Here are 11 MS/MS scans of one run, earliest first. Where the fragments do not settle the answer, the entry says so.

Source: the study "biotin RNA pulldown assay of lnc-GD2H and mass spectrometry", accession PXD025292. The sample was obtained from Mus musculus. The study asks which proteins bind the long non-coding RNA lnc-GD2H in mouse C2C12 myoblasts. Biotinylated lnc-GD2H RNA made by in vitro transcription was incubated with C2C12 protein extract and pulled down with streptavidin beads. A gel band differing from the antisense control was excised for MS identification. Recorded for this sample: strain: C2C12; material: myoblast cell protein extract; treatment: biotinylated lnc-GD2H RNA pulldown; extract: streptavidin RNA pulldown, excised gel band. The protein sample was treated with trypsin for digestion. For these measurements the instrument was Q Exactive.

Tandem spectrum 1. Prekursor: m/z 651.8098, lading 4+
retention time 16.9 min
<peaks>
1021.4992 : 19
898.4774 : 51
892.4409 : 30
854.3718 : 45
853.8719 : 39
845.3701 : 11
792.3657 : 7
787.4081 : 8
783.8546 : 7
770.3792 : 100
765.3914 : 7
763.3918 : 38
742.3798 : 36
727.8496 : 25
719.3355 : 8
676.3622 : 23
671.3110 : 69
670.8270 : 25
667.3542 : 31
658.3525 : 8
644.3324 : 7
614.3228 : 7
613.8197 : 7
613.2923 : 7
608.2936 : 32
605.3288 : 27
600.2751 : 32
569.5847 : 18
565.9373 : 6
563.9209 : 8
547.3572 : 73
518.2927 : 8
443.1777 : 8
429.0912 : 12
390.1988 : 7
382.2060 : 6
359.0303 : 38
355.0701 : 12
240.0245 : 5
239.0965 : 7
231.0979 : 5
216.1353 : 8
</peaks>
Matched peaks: 216.1353 -> internal SK, 231.0979 -> internal TE, 382.2060 -> y7^2+, 390.1988 -> y3, 443.1777 -> internal PTEN[Deamidated], 518.2927 -> y4, 569.5847 -> y15^3+, 600.2751 -> b6, 605.3288 -> y5, 658.3525 -> y6-H2O, 670.8270 -> b13^2+, 671.3110 -> b7, 676.3622 -> y6, 719.3355 -> b14-NH3^2+, 727.8496 -> b14^2+, 763.3918 -> y7, 770.3792 -> b8, 783.8546 -> b15-NH3^2+, 792.3657 -> b15^2+, 845.3701 -> y15-NH3^2+, 853.8719 -> y15^2+, 854.3718 -> y15^2+ 13C, 892.4409 -> y8, 898.4774 -> b9
Ranking: {"ADRDAAAVKPTEN[Deamidated]NEEESASKQDK": "85%", "ADRDAAAVKPTENN[Deamidated]EEESASKQDK": "5%"}
Positional isomers that this scan does not fully resolve.
Chemical formula: C104H170N32O46 | Error: +5.9 ppm | Explained intensity: 65% | Neutral mass: 2603.210 Da | Residues whose order the peaks leave open: A1-A6, P10-N13, Q22-K24

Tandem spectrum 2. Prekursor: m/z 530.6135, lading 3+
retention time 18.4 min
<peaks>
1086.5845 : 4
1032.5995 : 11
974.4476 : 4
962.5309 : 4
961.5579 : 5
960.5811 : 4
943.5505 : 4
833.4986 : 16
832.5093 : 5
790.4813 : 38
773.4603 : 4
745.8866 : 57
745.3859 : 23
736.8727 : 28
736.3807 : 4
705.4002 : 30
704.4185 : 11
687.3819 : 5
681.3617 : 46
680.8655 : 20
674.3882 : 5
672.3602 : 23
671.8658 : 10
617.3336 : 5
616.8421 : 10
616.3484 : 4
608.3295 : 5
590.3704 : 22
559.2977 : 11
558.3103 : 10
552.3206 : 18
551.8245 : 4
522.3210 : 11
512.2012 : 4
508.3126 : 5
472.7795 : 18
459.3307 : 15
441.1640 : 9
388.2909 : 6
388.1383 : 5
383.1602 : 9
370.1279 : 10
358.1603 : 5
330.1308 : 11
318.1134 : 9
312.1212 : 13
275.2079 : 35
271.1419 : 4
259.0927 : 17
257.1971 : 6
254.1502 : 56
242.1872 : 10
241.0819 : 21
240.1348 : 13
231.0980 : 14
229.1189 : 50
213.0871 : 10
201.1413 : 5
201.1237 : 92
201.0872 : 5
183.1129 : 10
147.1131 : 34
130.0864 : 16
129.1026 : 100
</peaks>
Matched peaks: 129.1026 -> y1-H2O, 130.0864 -> y1-NH3, 147.1131 -> y1, 201.0872 -> internal EA, 201.1237 -> a2, 229.1189 -> b2, 231.0980 -> internal EE-CO, 241.0819 -> internal EE-H2O, 242.1872 -> internal LK, 257.1971 -> y2-H2O, 259.0927 -> internal EE, 271.1419 -> internal AAQ, 275.2079 -> y2, 312.1212 -> internal EEA-H2O, 318.1134 -> internal N[Deamidated]MA, 330.1308 -> internal EEA, 358.1603 -> b3, 370.1279 -> internal EEE-H2O, 388.1383 -> internal EEE, 388.2909 -> y3, 459.3307 -> y4, 552.3206 -> y10^2+, 590.3704 -> y5, 608.3295 -> y11-NH3^2+, 616.8421 -> y11^2+, 672.3602 -> y12-H2O^2+, 681.3617 -> y12^2+, 705.4002 -> y6, 736.8727 -> y13-H2O^2+, 745.8866 -> y13^2+, 833.4986 -> y7, 961.5579 -> y8, 1032.5995 -> y9, 1086.5845 -> y10-NH3
Ranking: {"VEEEAAQKN[Deamidated]MALKK": "95%"}
Chemical formula: C67H116N18O24S | Error: +3.5 ppm | Explained intensity: 70% | Neutral mass: 1588.819 Da | Residues whose order the peaks leave open: none

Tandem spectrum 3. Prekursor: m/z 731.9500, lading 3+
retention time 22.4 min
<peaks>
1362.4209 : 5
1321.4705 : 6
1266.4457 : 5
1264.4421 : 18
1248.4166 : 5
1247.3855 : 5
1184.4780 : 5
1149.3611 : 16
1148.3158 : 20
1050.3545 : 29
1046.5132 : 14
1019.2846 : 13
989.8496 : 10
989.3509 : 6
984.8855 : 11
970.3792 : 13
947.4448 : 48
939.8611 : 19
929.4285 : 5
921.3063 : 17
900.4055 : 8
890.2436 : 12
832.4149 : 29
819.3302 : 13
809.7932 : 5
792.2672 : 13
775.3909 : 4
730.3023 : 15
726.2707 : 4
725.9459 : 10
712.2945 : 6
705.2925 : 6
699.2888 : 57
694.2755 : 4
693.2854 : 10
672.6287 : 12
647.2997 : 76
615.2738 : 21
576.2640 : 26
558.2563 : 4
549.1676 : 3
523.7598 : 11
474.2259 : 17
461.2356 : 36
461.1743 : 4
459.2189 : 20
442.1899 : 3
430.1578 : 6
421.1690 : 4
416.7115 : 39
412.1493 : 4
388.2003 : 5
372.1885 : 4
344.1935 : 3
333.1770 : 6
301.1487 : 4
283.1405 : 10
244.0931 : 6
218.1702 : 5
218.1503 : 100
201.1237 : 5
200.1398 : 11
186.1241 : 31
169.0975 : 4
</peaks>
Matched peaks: 169.0975 -> b2-NH3, 186.1241 -> b2, 200.1398 -> y2-H2O, 201.1237 -> y2-NH3, 218.1503 -> y2, 244.0931 -> internal ADG, 301.1487 -> internal DGK, 333.1770 -> y3, 344.1935 -> b4, 372.1885 -> internal DGKA, 388.2003 -> y8^2+, 416.7115 -> y9^2+, 442.1899 -> b5-NH3, 459.2189 -> b5, 461.2356 -> y5, 474.2259 -> y10^2+, 523.7598 -> y11^2+, 558.2563 -> y6-H2O, 576.2640 -> y6, 647.2997 -> y7, 699.2888 -> parent-H3PO4^3+, 725.9459 -> parent-H2O^3+, 726.2707 -> parent-NH3^3+, 775.3909 -> y8, 792.2672 -> b8-H3PO4, 809.7932 -> b15^2+, 819.3302 -> y16-H3PO4^2+, 832.4149 -> y9, 890.2436 -> b8, 921.3063 -> b9-H3PO4, 929.4285 -> y10-H2O, 939.8611 -> b19-H3PO4^2+, 947.4448 -> y10, 1019.2846 -> b9, 1046.5132 -> y11, 1050.3545 -> b10-H3PO4, 1148.3158 -> b10, 1247.3855 -> b11, 1264.4421 -> b12-H3PO4, 1321.4705 -> b13-H3PO4, 1362.4209 -> b12
Ranking: {"KGTGDC[Methylthio]S[Phospho]DEEVDGKADGADAK": "99%"}
Chemical formula: C81H133N24O41PS2 | Error: +1.9 ppm | Explained intensity: 80% | Neutral mass: 2192.828 Da | Residues whose order the peaks leave open: K1-G2, T3-G4, C6-D8, G17-A18, A20-K21

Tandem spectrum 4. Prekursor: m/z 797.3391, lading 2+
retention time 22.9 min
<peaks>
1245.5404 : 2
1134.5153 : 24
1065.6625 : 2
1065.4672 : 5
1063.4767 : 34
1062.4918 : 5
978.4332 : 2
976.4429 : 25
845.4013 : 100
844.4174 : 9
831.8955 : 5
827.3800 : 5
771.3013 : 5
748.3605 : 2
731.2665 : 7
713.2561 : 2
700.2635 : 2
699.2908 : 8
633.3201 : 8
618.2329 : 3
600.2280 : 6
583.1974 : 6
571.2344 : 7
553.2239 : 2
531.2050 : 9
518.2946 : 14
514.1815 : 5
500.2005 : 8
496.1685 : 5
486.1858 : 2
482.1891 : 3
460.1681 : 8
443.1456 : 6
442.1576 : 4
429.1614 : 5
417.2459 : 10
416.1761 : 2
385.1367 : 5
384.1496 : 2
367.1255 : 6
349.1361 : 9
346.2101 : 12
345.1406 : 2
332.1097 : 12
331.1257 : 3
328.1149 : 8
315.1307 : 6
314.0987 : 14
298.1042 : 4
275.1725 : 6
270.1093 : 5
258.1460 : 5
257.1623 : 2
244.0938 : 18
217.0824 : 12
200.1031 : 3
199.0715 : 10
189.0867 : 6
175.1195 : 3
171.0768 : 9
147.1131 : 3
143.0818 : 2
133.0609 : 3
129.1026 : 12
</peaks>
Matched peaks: 129.1026 -> y1-H2O, 143.0818 -> internal AA, 147.1131 -> y1, 189.0867 -> a2, 199.0715 -> b2-H2O, 200.1031 -> internal QA, 217.0824 -> b2, 244.0938 -> internal DQ, 257.1623 -> y2-H2O, 258.1460 -> y2-NH3, 275.1725 -> y2, 314.0987 -> b3-H2O, 315.1307 -> internal DQA, 328.1149 -> internal PDN[Deamidated], 332.1097 -> b3, 345.1406 -> internal TDQ, 346.2101 -> y3, 416.1761 -> internal TDQA, 417.2459 -> y4, 429.1614 -> internal PDN[Deamidated]T, 442.1576 -> b4-H2O, 443.1456 -> b4-NH3, 460.1681 -> b4, 500.2005 -> internal PDN[Deamidated]TA, 514.1815 -> b5-NH3, 518.2946 -> y5, 531.2050 -> b5, 571.2344 -> internal PDN[Deamidated]TAA, 600.2280 -> b6-H2O, 618.2329 -> b6, 633.3201 -> y6, 731.2665 -> b7-H2O, 845.4013 -> y8, 976.4429 -> y9, 1063.4767 -> y10, 1134.5153 -> y11, 1245.5404 -> y12-NH3
Ranking: {"N[Deamidated]TDQASMPDN[Deamidated]TAAQK": "98%"}
Chemical formula: C62H100N18O29S | Error: +0.8 ppm | Explained intensity: 78% | Neutral mass: 1592.664 Da | Residues whose order the peaks leave open: N1-T2, P8-D9

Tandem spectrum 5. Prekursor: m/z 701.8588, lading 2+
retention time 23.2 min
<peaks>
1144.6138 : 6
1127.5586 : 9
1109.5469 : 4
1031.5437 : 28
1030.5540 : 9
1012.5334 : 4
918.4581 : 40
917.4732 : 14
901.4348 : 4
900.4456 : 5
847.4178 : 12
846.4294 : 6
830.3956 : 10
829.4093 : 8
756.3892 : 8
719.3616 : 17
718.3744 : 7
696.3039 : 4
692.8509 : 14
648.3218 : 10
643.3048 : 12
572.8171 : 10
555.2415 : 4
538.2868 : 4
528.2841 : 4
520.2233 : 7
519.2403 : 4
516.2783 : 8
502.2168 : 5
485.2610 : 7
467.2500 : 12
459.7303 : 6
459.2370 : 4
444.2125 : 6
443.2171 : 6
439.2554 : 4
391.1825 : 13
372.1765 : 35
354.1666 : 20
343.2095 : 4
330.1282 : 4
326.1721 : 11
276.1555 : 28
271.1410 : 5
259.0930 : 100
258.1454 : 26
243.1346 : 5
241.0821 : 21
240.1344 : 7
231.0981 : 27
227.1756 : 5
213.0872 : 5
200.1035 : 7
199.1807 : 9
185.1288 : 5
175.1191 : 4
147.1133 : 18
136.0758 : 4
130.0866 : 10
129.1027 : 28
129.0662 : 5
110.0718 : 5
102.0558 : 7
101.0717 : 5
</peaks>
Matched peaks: 101.0717 -> immonium Q, 102.0558 -> a1, 129.1027 -> y1-H2O, 130.0866 -> y1-NH3, 147.1133 -> y1, 185.1288 -> internal LA, 199.1807 -> internal IL-CO, 200.1035 -> internal AQ, 227.1756 -> internal IL, 231.0981 -> a2, 241.0821 -> b2-H2O, 243.1346 -> internal EI, 258.1454 -> y2-H2O, 259.0930 -> b2, 271.1410 -> internal AQA, 276.1555 -> y2, 354.1666 -> b3-H2O, 372.1765 -> b3, 391.1825 -> y3, 444.2125 -> internal AKEN[Deamidated], 459.7303 -> y8^2+, 467.2500 -> b4-H2O, 485.2610 -> b4, 502.2168 -> y4-H2O, 516.2783 -> y9^2+, 520.2233 -> y4, 538.2868 -> b5-H2O, 572.8171 -> y10^2+, 648.3218 -> y5, 692.8509 -> parent-H2O^2+, 719.3616 -> y6, 829.4093 -> y7-H2O, 830.3956 -> y7-NH3, 847.4178 -> y7, 900.4456 -> y8-H2O, 901.4348 -> y8-NH3, 918.4581 -> y8, 1012.5334 -> b9, 1031.5437 -> y9, 1109.5469 -> b10-H2O, 1127.5586 -> b10, 1144.6138 -> y10
Ranking: {"EEILAQAKEN[Deamidated]EK": "99%"}
Chemical formula: C59H99N15O24 | Error: +3.1 ppm | Explained intensity: 82% | Neutral mass: 1401.703 Da | Residues whose order the peaks leave open: none

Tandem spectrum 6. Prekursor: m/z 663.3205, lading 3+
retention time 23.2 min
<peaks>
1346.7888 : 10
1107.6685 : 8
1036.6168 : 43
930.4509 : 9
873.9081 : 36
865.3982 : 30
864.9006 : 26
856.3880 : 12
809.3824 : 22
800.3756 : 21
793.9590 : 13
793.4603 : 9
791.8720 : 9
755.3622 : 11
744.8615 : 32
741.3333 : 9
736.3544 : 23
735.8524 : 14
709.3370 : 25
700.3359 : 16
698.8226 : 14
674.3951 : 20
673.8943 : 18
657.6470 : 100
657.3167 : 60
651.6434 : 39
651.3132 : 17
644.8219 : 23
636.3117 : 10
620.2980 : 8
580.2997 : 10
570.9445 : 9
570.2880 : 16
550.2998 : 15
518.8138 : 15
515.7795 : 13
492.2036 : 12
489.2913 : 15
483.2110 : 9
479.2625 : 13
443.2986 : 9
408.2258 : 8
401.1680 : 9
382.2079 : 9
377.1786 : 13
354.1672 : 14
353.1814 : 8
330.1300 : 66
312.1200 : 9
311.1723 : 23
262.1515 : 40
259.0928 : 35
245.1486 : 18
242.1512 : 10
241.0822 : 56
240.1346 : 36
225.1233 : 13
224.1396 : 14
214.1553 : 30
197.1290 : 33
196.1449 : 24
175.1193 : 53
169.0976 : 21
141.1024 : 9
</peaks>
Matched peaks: 175.1193 -> y1, 214.1553 -> a2, 224.1396 -> b2-H2O, 225.1233 -> b2-NH3, 241.0822 -> internal EE-H2O, 242.1512 -> b2, 245.1486 -> y4^2+, 259.0928 -> internal EE, 312.1200 -> internal EEA-H2O, 330.1300 -> internal EEA, 353.1814 -> b3-H2O, 354.1672 -> b3-NH3, 483.2110 -> b4-NH3, 489.2913 -> y4, 515.7795 -> y9^2+, 580.2997 -> y10^2+, 636.3117 -> y11-NH3^2+, 644.8219 -> y11^2+, 657.3167 -> parent-H2O^3+, 657.6470 -> parent-NH3^3+, 700.3359 -> y12-H2O^2+, 709.3370 -> y12^2+, 735.8524 -> y13-H2O^2+, 736.3544 -> y13-NH3^2+, 741.3333 -> b13-H2O^2+, 744.8615 -> y13^2+, 800.3756 -> y14-H2O^2+, 809.3824 -> y14^2+, 864.9006 -> y15-H2O^2+, 865.3982 -> y15-NH3^2+, 873.9081 -> y15^2+, 930.4509 -> y16^2+
Ranking: {"QLEEAEEEAQRAN[Deamidated]ASRR": "85%", "QLEEAEEEAQ[Deamidated]RANASRR": "10%"}
Positional isomers that this scan does not fully resolve.
Chemical formula: C78H130N28O33 | Error: +2.1 ppm | Explained intensity: 60% | Neutral mass: 1986.940 Da | Residues whose order the peaks leave open: A9-N13, A14-R16

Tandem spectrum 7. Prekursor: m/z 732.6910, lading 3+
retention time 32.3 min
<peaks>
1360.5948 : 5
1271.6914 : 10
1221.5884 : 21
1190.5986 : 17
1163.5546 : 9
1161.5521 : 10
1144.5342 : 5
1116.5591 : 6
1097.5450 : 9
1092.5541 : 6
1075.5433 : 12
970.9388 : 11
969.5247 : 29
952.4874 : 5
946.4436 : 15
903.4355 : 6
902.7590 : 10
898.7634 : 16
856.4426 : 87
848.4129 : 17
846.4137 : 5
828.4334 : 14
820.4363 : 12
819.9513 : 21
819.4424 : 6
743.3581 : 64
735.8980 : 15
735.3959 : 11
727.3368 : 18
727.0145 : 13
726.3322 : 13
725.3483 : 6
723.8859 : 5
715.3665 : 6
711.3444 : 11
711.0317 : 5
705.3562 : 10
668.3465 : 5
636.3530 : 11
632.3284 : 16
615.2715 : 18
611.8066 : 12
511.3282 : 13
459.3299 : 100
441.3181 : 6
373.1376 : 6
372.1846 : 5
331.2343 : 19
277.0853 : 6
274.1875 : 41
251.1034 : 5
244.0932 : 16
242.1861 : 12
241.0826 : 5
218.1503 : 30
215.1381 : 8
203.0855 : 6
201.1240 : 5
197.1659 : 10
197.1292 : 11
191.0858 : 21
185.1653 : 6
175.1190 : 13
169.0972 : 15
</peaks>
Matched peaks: 201.1240 -> y2-NH3, 218.1503 -> y2, 242.1861 -> b2, 331.2343 -> y3, 372.1846 -> b6^2+, 373.1376 -> internal EDQ, 441.3181 -> y4-H2O, 459.3299 -> y4, 715.3665 -> a6, 725.3483 -> b6-H2O, 726.3322 -> b6-NH3, 727.3368 -> b6-NH3 13C, 743.3581 -> b6, 856.4426 -> b7, 969.5247 -> b8
Ranking: {"KLEEDQIIMEDQNC[Methylthio]KLAK isolated at M+2": "70%", "KLEEDQIIMEDQ[Deamidated]NC[Methylthio]KLAK isolated at M+1": "10%", "KLEEDQIIMEDQN[Deamidated]C[Methylthio]KLAK isolated at M+1": "10%"}
A deamidated peptide is hard to tell from a heavier isotope of the unmodified one.
Neutral mass: 2195.051 Da (M+2 peak)

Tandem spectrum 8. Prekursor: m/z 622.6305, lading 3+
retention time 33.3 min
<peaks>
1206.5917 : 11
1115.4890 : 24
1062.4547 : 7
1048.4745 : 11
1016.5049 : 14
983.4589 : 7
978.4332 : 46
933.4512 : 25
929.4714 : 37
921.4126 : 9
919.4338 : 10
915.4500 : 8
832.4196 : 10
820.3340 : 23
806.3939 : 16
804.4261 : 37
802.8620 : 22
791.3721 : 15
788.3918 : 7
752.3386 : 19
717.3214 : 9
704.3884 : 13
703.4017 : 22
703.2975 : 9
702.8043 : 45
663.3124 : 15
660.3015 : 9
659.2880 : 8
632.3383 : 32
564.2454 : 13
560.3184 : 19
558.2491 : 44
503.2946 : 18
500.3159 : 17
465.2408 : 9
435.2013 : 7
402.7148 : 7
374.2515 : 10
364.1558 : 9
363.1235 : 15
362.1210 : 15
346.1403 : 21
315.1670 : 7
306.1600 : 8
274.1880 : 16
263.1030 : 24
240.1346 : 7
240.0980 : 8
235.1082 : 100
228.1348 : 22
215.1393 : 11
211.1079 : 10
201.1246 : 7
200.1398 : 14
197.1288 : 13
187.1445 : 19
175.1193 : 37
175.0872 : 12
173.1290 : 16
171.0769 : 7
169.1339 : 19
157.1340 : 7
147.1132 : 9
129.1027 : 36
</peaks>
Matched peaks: 175.1193 -> y1, 374.2515 -> y3, 402.7148 -> y7^2+, 503.2946 -> y4, 632.3383 -> y5, 660.3015 -> b6, 717.3214 -> b7, 804.4261 -> y7, 820.3340 -> b8, 915.4500 -> y8-H2O, 1062.4547 -> b10, 1206.5917 -> y11
Ranking: {"KMEDGVGCLETAEEAKR": "99%"}
Chemical formula: C75H128N22O29S2 | Error: +2.0 ppm | Explained intensity: 18% | Neutral mass: 1864.870 Da | Residues whose order the peaks leave open: K1-V6, L9-E10, T11-A12, A15-K16

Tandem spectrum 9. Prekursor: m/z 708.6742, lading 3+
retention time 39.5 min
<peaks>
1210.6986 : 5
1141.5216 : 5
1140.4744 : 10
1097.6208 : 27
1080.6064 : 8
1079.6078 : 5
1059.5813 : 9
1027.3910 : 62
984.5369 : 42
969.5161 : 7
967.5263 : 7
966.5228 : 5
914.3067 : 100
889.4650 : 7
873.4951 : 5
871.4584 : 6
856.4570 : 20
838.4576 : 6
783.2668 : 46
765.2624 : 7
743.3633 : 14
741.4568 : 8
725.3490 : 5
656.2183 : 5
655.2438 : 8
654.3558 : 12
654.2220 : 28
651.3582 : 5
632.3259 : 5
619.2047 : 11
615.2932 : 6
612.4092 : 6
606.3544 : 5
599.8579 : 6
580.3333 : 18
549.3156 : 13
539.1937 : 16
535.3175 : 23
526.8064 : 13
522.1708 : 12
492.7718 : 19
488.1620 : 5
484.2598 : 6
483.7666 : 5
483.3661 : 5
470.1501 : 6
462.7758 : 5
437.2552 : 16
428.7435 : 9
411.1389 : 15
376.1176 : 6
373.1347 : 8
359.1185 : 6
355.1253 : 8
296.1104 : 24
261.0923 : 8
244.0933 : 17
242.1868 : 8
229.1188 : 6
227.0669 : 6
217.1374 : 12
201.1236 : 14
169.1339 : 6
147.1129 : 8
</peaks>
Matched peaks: 147.1129 -> y1, 242.1868 -> b2, 244.0933 -> internal DQ, 261.0923 -> internal ME, 296.1104 -> y2, 355.1253 -> internal EDQ-H2O, 359.1185 -> internal DQN[Deamidated], 373.1347 -> internal EDQ, 376.1176 -> internal MED, 411.1389 -> y3, 428.7435 -> b7^2+, 483.3661 -> b4, 483.7666 -> b8-H2O^2+, 484.2598 -> b8-NH3^2+, 488.1620 -> internal EDQN[Deamidated], 492.7718 -> b8^2+, 522.1708 -> y4-NH3, 539.1937 -> y4, 549.3156 -> b9^2+, 612.4092 -> b5, 654.2220 -> y5, 741.4568 -> b6, 765.2624 -> y6-H2O, 783.2668 -> y6, 914.3067 -> y7, 966.5228 -> b8-H2O, 984.5369 -> b8, 1027.3910 -> y8, 1079.6078 -> b9-H2O, 1097.6208 -> b9, 1140.4744 -> y9, 1210.6986 -> b10
Ranking: {"LKKLEEDQIIMEDQN[Deamidated]C[Methylthio]K": "98%"}
Chemical formula: C88H150N22O32S3 | Error: +2.8 ppm | Explained intensity: 66% | Neutral mass: 2123.001 Da | Residues whose order the peaks leave open: L1-K2, K3-L4

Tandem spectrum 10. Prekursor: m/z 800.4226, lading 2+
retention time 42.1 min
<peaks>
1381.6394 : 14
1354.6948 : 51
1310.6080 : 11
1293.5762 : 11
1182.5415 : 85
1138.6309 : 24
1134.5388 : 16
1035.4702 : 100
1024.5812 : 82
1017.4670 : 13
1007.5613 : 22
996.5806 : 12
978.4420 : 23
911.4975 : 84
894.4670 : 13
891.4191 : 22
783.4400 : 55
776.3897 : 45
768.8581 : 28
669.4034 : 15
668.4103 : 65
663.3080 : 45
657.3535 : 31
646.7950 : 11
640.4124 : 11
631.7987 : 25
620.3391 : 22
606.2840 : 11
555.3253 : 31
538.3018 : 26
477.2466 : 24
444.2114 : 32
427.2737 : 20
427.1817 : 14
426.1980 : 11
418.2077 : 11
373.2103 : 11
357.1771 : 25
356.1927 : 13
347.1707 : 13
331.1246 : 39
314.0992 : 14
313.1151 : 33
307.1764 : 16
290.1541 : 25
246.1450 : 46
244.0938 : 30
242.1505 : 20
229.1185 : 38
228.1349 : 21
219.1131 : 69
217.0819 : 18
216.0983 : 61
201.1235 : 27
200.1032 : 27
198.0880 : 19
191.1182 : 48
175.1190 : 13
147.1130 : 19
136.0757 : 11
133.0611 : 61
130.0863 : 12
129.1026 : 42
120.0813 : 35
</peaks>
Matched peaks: 133.0611 -> y1, 228.1349 -> y2-H2O, 229.1185 -> y2-NH3, 246.1450 -> y2, 313.1151 -> internal NTD-H2O, 331.1246 -> internal NTD, 356.1927 -> internal NLQ, 357.1771 -> internal QID, 427.2737 -> b4, 444.2114 -> y4-H2O, 538.3018 -> b5-NH3, 555.3253 -> b5, 620.3391 -> b11^2+, 640.4124 -> a6, 668.4103 -> b6, 783.4400 -> b7, 894.4670 -> b8-NH3, 911.4975 -> b8, 996.5806 -> a9, 1007.5613 -> b9-NH3, 1024.5812 -> b9, 1138.6309 -> b10, 1354.6948 -> b12
Ranking: {"KANLQIDQINTDLN": "99%"}
Chemical formula: C67H114N20O25 | Error: +2.7 ppm | Explained intensity: 43% | Neutral mass: 1598.831 Da | Residues whose order the peaks leave open: K1-L4

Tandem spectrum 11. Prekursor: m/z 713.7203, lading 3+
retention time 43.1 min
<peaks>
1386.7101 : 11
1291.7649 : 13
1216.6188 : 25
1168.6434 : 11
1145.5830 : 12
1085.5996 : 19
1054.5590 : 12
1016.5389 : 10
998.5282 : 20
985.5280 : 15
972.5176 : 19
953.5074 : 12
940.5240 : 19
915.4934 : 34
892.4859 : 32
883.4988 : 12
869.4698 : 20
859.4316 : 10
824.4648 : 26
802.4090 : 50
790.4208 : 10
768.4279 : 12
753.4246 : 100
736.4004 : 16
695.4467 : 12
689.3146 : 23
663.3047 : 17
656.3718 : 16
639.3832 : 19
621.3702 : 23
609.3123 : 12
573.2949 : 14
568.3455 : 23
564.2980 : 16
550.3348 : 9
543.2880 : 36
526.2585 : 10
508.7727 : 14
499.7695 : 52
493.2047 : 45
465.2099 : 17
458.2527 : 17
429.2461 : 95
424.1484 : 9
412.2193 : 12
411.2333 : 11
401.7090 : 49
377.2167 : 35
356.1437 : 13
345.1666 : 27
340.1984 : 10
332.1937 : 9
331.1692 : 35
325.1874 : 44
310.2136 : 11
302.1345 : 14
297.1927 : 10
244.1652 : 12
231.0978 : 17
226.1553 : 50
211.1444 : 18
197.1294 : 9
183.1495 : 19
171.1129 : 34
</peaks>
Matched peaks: 171.1129 -> b2, 297.1927 -> internal PKA, 302.1345 -> internal TEA, 310.2136 -> internal PVL, 325.1874 -> internal PLN, 332.1937 -> y3, 340.1984 -> internal NPK, 356.1437 -> internal PEE, 377.2167 -> y7^2+, 411.2333 -> y4-H2O, 412.2193 -> y4-NH3, 429.2461 -> y4, 493.2047 -> internal PEEH, 543.2880 -> y5, 550.3348 -> internal PLNPK, 621.3702 -> internal PLNPKA, 656.3718 -> y6, 663.3047 -> b6, 736.4004 -> y7-NH3, 753.4246 -> y7, 824.4648 -> y8, 859.4316 -> b8, 953.5074 -> y9, 972.5176 -> b9, 1054.5590 -> y10, 1085.5996 -> b10, 1168.6434 -> b11-H2O
Ranking: {"VAPEEHPVLLTEAPLNPKAN": "99%"}
Chemical formula: C96H155N25O30 | Error: +0.9 ppm | Explained intensity: 47% | Neutral mass: 2138.139 Da | Residues whose order the peaks leave open: V1-A2, P3-H6, P7-V8, K18-N20